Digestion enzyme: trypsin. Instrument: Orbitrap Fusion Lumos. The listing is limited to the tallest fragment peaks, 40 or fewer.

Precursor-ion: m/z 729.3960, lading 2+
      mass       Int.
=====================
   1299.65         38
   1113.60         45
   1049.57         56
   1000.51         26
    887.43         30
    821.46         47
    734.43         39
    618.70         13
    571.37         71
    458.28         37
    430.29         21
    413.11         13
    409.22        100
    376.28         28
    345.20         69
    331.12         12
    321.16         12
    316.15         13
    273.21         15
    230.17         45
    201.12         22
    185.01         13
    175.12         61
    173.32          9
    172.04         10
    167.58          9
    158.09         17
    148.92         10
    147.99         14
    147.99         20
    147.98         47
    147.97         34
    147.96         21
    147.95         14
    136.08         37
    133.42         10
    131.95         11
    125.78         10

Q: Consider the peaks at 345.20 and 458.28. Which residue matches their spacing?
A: The spacing comes out at 113.08. That corresponds to leucine or isoleucine (L/I), residue mass 113.08.

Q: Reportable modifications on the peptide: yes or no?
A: Yes, the peptide carries a TMT 6/10/11-plex tag on the N-terminus.

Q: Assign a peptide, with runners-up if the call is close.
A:
* (tmt)-DLLYSIDAYR, 99%

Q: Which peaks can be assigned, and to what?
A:
y3: 409.22
b3: 571.37
b1: 345.20
y1: 175.12
b7: 1049.57
b5: 821.46
y9: 1113.60
whole tag: 230.17
b4: 734.43
immonium Y: 136.08
b2: 458.28
y7: 887.43
y8: 1000.51
int(SI): 201.12
a2: 430.29
y1-NH3: 158.09
int(SID): 316.15
y2-NH3: 321.16

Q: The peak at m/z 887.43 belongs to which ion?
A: m/z 887.43 is y7: the last 7 residues (YSIDAYR), charge 1+.

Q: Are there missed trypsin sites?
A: The peptide contains none.